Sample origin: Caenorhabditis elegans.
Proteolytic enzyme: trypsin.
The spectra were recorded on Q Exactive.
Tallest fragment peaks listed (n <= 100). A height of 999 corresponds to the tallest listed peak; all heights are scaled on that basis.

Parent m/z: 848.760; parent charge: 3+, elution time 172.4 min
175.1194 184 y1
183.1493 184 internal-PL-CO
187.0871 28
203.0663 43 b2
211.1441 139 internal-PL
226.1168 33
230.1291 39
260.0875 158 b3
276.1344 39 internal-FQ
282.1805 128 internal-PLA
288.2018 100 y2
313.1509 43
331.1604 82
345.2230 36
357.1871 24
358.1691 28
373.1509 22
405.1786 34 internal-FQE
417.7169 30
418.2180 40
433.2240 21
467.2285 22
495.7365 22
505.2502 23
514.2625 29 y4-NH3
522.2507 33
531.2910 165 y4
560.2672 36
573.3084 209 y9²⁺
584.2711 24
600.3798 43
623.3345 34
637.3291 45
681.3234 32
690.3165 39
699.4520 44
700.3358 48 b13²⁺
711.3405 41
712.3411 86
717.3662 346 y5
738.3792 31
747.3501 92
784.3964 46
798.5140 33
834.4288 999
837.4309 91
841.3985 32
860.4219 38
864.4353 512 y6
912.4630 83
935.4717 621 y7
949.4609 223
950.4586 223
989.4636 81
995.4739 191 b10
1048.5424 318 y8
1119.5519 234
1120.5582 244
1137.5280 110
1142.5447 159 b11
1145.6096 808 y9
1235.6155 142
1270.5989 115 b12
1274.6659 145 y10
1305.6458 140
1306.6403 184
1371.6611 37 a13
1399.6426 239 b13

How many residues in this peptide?
The peptide is 22 residues long.

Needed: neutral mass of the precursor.
Neutral mass = 3 × (m/z − 1.00728) = 2543.258 Da.

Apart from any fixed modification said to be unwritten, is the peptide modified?
Negative.

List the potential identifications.
SDGVSIEHGLFQEPLAFWNELR
Match confidence: 99%
Next best: none in contention
Another precursor seems to contribute: NKDFGQGLEFVWAVDPNMFAVR, 3+, precursor 847.41. Ions: y3 345.22, b3 358.17, y5 623.33, b6 690.32, y7 834.43, b8 860.42, y8 949.46, b9 989.46, y11 1305.65